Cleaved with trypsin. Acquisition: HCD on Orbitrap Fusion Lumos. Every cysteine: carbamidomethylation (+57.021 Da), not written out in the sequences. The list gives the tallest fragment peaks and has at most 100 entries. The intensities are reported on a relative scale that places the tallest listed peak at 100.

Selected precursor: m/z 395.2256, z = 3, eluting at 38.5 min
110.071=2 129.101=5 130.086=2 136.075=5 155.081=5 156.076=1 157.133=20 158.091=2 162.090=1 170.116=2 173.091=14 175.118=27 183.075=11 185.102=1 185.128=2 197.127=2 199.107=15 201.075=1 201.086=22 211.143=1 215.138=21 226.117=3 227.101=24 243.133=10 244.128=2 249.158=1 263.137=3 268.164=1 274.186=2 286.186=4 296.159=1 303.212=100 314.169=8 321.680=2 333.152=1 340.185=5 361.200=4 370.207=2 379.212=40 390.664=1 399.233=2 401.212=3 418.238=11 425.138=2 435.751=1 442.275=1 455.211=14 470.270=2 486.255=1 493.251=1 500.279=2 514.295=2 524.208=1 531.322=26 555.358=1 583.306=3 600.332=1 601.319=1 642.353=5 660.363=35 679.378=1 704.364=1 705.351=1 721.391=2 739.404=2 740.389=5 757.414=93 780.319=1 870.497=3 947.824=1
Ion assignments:
175.118 y1
401.212 y3
500.279 y4
757.414 y6
379.212 y6++
870.497 y7
435.751 y7++
185.128 b2
314.169 b3
158.091 y1-NH3
739.404 y6-H2O
740.389 y6-NH3
370.207 y6-H2O++
296.159 b3-H2O
157.133 a2
455.211 EVPE internal
Putative peptide: ALELKEVPER (very strong, 99%)
Calculated monoisotopic mass: 1182.6608 Da | Precursor mass error: -4.9 ppm | Explained intensity: 37% | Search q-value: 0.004 | Observed mass: 1182.655 Da | Specificity: one end was not made by the enzyme | Order not shown by the fragments: A1-L2, K5-E6, P8-E9